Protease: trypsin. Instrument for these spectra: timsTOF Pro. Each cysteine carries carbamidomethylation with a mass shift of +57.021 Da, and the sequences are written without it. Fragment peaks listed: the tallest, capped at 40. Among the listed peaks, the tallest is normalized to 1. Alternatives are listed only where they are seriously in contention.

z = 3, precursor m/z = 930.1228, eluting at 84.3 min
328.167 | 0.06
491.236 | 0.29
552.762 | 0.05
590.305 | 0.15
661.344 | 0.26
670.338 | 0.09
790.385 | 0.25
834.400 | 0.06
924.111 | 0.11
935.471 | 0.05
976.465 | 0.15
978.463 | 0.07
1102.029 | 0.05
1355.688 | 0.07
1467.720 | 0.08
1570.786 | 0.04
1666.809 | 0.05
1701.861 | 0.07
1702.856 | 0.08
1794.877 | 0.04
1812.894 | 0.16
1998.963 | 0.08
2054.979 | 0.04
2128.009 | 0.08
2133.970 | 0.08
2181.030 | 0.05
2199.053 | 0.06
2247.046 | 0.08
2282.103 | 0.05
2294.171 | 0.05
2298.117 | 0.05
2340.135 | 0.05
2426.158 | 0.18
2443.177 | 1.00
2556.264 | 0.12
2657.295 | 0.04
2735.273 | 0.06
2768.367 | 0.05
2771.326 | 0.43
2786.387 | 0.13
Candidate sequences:
* MTLPVIATHYLDNTNQWEAVGMQR 0.99
Elemental formula: C122H190N34O37S2 | Calculated monoisotopic mass: 2787.3473 Da | Intensity explained: 73% | Cleavages seen: 13 of 23 | Measured neutral mass: 2787.347 Da
Explained peaks: {"y21": 2443.18, "y4": 491.24, "y6": 661.34, "y7": 790.39, "y21-NH3": 2426.16, "b16": 1812.89, "y8": 976.47, "y5": 590.31, "y22": 2556.26, "precursor-H2O+++": 924.11, "b18": 2128.01, "b17": 1998.96, "y18": 2133.97, "y19": 2247.05, "b12": 1355.69, "b19": 2199.05, "b3-H2O": 328.17, "b15-NH3++": 834.40, "b19-H2O": 2181.03, "y9++": 552.76, "b15-H2O": 1666.81, "b20": 2298.12, "b14": 1570.79, "y23": 2657.30, "b16-H2O": 1794.88}